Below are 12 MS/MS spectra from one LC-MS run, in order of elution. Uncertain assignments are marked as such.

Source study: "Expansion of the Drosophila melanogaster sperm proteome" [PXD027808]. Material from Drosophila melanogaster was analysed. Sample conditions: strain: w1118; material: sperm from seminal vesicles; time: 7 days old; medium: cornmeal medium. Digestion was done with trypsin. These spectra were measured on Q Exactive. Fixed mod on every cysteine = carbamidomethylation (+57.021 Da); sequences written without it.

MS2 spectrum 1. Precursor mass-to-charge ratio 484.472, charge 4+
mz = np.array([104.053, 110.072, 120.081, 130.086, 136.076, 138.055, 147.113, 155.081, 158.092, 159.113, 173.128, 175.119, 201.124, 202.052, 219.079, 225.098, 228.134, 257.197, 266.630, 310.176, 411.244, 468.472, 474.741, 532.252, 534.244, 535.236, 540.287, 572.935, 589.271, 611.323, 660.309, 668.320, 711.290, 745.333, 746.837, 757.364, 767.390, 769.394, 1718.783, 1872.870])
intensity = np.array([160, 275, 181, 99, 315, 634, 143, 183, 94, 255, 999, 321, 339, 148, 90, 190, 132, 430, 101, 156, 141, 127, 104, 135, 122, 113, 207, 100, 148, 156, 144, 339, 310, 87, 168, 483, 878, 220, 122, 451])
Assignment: AM[Oxidation]VQGSHYCKPAGPMER, good, 90%
Assigned peaks: 104.053 = immonium M, 110.072 = immonium H, 136.076 = immonium Y, 155.081 = b(2)-CH4SO, 158.092 = y(1)-NH3, 175.119 = y(1), 219.079 = b(2), 266.630 = y(4)^2, 468.472 = p-CH4SO^4, 532.252 = y(4), 572.935 = y(15)^3, 589.271 = y(5), 660.309 = y(6), 745.333 = y(13)^2, 757.364 = y(7)

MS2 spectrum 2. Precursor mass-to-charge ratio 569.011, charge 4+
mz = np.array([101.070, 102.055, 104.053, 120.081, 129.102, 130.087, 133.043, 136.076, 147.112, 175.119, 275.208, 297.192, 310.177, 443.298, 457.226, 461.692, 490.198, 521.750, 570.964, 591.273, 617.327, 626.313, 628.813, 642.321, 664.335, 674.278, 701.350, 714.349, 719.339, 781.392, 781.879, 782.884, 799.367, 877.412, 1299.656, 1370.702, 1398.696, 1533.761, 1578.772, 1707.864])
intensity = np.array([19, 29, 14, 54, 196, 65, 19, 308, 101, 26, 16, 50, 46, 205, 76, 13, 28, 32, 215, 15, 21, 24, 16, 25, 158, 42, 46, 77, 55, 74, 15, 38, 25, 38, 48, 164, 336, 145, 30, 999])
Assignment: MKDDPSYGECGSENFIPAKK, good, 90%
Assigned peaks: 102.055 = immonium E, 104.053 = immonium M, 120.081 = immonium F, 129.102 = y(1)-H2O, 130.087 = y(1)-NH3, 133.043 = immonium C(cam), 136.076 = immonium Y, 147.112 = y(1), 275.208 = y(2), 297.192 = int PAK, 443.298 = y(4), 490.198 = b(4), 674.278 = b(6)

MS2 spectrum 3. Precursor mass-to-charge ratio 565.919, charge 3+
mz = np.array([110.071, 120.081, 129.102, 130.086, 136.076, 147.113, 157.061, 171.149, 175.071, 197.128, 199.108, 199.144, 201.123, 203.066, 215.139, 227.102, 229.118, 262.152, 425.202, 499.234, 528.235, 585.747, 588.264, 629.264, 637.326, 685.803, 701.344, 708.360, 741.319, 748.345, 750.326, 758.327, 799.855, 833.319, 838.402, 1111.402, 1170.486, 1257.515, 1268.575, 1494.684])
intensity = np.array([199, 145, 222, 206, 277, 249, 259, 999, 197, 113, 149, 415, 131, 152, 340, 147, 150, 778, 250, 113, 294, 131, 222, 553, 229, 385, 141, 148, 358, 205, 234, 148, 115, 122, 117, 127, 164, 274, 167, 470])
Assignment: SDPEFQM[Oxidation]HAFIDSR, good, 90%
Assigned peaks: 110.071 = immonium H, 120.081 = immonium F, 175.071 = a(2), 203.066 = b(2), 262.152 = y(2), 637.326 = y(5), 708.360 = y(6), 833.319 = b(7)-H2O
Probably mixed in: VVELSDGCHLYYDK (3+), giving 147.113 = y(1), 199.144 = b(2), 425.202 = y(3), 588.264 = y(4), 1170.486 = y(9), 1257.515 = y(10)

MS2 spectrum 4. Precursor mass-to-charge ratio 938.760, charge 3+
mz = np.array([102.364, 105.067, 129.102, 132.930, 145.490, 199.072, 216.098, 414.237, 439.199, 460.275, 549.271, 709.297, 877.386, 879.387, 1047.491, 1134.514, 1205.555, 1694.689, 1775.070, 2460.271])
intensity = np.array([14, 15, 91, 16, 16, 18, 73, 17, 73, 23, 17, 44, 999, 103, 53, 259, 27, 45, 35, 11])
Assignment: SQGGGIKPYNM[Oxidation]MTNNASGIPACCELK, tentative, 45% or SQGGGIKPYNMM[Oxidation]TNNASGIPACCELK, tentative, 45%
Assigned peaks, assuming the first: 129.102 = y(1)-H2O, 199.072 = b(2)-NH3, 216.098 = b(2), 439.199 = y(7)^2, 549.271 = y(4), 709.297 = y(5), 877.386 = y(7), 1047.491 = y(9), 1134.514 = y(10), 1205.555 = y(11)

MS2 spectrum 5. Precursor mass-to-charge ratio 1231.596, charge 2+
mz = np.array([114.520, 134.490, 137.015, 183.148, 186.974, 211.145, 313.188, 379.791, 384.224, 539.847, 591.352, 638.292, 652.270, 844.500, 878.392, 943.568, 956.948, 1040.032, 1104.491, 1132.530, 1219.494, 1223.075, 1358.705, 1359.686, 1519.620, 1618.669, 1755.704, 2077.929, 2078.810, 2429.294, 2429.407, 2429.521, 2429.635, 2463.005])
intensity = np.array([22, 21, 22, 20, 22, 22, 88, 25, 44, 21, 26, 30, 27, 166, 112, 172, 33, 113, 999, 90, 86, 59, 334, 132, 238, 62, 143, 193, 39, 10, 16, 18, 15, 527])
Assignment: VVNAPILHVNADDPEACIQCAR, good, 90%
Assigned peaks: 183.148 = int PI-CO, 211.145 = int PI, 313.188 = b(3), 384.224 = b(4), 844.500 = b(8), 878.392 = y(7), 943.568 = b(9), 1104.491 = y(9), 1132.530 = y(20)^2, 1223.075 = p-NH3^2, 1358.705 = b(13), 1519.620 = y(13)

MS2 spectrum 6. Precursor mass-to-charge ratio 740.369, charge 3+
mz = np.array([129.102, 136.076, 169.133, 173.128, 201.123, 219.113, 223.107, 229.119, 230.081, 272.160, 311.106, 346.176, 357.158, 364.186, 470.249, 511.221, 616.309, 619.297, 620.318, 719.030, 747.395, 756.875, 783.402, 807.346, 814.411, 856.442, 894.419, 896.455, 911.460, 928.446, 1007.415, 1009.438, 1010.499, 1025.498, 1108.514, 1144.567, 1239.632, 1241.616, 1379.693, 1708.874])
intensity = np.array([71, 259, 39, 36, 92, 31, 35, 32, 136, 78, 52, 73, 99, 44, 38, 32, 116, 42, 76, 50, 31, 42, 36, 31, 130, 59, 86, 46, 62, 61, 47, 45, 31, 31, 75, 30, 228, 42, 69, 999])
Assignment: LSYM[Oxidation]PVCLPAKEPTPWADK, good, 90%
Assigned peaks: 129.102 = y(1)-H2O, 136.076 = immonium Y, 173.128 = a(2), 201.123 = b(2), 311.106 = int YM[Oxidation], 346.176 = b(3)-H2O, 357.158 = int PVC, 364.186 = b(3), 511.221 = b(4), 616.309 = y(5), 620.318 = y(11)^2, 719.030 = p-CH4SO^3, 756.875 = y(13)^2, 814.411 = y(7), 896.455 = y(16)-CH4SO^2, 928.446 = y(16)^2, 1239.632 = y(11), 1708.874 = y(15)

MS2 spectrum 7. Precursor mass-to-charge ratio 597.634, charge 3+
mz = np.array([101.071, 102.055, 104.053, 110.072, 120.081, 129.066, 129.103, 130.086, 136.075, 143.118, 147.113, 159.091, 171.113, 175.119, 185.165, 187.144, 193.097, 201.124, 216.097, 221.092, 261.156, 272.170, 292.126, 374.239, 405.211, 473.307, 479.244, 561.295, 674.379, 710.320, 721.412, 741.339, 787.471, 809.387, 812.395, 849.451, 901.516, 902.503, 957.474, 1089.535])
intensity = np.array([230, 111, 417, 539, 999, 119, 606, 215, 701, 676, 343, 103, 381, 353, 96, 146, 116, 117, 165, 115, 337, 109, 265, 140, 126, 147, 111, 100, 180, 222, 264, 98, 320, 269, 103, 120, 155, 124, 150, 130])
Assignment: QDTIDSVMNTNVVLNK, good, 90%
Assigned peaks: 101.071 = a(1), 104.053 = immonium M, 129.103 = y(1)-H2O, 130.086 = y(1)-NH3, 147.113 = y(1), 216.097 = a(2), 261.156 = y(2), 374.239 = y(3), 473.307 = y(4), 741.339 = b(7)-H2O, 787.471 = y(7), 901.516 = y(8)

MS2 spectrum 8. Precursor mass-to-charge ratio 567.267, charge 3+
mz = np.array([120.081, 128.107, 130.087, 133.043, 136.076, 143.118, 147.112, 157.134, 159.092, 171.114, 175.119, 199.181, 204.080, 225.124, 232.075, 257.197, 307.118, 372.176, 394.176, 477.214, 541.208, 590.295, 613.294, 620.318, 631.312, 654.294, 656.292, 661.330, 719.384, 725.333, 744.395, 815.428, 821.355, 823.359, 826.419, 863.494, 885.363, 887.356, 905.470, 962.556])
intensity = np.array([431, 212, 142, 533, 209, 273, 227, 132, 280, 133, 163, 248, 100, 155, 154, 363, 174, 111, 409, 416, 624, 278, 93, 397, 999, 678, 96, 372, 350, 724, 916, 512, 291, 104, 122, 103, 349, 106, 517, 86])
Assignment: KMIEEIACAIM[Oxidation]SCK, firm, 99%
Assigned peaks: 130.087 = y(1)-NH3, 133.043 = immonium C(cam), 147.112 = y(1), 204.080 = int AC-CO, 232.075 = int AC, 372.176 = int IEE, 394.176 = y(3), 477.214 = y(4)-CH4SO, 541.208 = y(4), 590.295 = y(5)-CH4SO, 613.294 = b(5)-H2O, 631.312 = b(5), 654.294 = y(5), 661.330 = y(6)-CH4SO, 725.333 = y(6), 744.395 = b(6), 815.428 = b(7), 885.363 = y(7)

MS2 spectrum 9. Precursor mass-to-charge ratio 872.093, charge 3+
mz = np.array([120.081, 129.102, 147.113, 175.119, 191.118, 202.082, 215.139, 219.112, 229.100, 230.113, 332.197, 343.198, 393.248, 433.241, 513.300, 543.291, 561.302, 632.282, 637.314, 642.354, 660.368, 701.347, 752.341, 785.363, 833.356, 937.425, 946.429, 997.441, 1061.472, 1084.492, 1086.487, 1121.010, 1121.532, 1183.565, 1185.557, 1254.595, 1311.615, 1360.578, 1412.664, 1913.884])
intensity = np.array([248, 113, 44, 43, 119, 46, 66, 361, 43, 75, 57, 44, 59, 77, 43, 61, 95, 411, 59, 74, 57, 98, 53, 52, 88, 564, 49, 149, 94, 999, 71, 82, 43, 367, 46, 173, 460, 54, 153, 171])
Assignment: KNMPMVPTLELFESPDHEGWTR, good, 90%
Assigned peaks: 120.081 = immonium F, 175.119 = y(1), 701.347 = b(6), 785.363 = y(6), 997.441 = y(8), 1121.010 = y(19)^2, 1360.578 = y(11), 1913.884 = y(16)
Probably mixed in: FALTGAVFGQDEDFVK (2+), giving 147.113 = y(1), 219.112 = b(2), 332.197 = b(3), 393.248 = y(3), 433.241 = b(4), 561.302 = b(6), 637.314 = y(5), 660.368 = b(7), 752.341 = y(6), 937.425 = y(8), 1084.492 = y(9), 1254.595 = y(11), 1311.615 = y(12), 1412.664 = y(13)

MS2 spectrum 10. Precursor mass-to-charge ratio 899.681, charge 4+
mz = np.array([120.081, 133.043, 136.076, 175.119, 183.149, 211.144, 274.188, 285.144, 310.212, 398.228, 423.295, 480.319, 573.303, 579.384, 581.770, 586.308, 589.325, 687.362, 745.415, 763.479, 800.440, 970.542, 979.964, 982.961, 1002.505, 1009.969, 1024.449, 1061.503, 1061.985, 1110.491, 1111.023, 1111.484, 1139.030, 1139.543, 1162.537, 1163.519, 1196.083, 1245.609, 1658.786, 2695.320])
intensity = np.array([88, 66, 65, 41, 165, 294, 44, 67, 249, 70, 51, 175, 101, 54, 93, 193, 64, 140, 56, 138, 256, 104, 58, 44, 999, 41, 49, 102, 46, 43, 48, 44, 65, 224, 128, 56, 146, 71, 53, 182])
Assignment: RLSDTPANM[Oxidation]M[Oxidation]TPSIFAQAAVDALCPCGVSVEVR, good, 90%
Assigned peaks: 120.081 = immonium F, 133.043 = immonium C(cam), 175.119 = y(1), 274.188 = y(2), 573.303 = b(5), 581.770 = y(10)^2, 589.325 = y(5), 745.415 = y(7), 982.961 = b(18)^2, 1002.505 = y(9), 1009.969 = b(19)-NH3^2, 1162.537 = y(10)

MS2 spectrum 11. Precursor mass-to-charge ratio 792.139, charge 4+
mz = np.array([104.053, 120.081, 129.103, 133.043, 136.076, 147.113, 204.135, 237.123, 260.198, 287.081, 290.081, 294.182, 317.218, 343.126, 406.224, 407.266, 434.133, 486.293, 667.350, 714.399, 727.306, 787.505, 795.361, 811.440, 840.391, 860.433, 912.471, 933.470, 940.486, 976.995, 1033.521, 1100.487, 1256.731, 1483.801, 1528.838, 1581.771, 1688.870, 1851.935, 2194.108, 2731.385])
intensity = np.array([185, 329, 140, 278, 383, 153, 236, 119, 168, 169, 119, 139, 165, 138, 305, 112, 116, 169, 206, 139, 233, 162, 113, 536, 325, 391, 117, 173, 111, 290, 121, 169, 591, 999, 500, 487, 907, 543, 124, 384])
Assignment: GSCEPPVLMEITYCGTNPEDKPILFLGK, good, 90%
Assigned peaks: 104.053 = immonium M, 120.081 = immonium F, 129.103 = y(1)-H2O, 133.043 = immonium C(cam), 136.076 = immonium Y, 147.113 = y(1), 204.135 = y(2), 287.081 = b(3)-H2O, 290.081 = int CE, 294.182 = int PPV, 317.218 = y(3), 407.266 = int PPVL, 434.133 = b(4), 667.350 = int PPVLME, 727.306 = b(7), 787.505 = y(7), 840.391 = b(8), 976.995 = y(17)^2, 1033.521 = y(18)^2, 1100.487 = b(10), 1256.731 = y(11), 1528.838 = y(14), 1688.870 = y(15), 1851.935 = y(16)

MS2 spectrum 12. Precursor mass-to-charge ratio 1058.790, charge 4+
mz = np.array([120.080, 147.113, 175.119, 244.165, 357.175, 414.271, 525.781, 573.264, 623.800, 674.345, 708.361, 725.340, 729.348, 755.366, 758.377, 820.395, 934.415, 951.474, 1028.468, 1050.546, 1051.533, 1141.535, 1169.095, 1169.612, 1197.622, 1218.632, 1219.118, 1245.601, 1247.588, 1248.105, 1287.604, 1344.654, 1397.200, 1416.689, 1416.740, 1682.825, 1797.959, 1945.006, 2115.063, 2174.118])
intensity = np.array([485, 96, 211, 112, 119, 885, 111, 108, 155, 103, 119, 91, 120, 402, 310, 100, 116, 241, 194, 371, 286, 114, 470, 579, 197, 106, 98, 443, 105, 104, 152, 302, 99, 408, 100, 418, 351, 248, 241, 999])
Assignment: unassigned